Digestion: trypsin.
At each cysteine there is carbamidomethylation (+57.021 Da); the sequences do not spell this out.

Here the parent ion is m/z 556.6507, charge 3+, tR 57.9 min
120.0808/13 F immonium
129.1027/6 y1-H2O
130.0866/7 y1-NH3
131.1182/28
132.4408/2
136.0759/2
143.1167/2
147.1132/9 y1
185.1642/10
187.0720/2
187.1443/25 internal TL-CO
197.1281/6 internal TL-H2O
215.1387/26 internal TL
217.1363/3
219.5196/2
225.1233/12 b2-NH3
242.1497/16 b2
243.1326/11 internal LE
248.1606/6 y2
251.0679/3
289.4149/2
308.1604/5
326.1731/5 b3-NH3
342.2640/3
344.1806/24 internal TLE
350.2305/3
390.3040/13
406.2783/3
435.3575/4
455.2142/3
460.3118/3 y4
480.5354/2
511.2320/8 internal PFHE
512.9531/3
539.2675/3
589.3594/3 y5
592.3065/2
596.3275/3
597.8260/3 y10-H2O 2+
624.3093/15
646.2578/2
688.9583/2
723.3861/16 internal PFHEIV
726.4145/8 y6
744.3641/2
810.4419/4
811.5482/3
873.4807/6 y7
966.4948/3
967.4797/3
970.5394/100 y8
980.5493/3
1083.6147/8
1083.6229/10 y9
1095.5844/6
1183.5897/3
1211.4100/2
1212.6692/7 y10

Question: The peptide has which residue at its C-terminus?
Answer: K, that is, lysine.

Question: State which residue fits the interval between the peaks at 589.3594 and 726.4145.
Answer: A difference of 137.0551 is observed; it matches histidine (H), residue mass 137.0589.

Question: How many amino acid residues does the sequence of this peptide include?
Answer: Number of residues: 14.

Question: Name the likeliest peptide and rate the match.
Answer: LQTLEIPFHEIVTK, probability 0.99

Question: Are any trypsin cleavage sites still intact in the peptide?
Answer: No missed cleavages.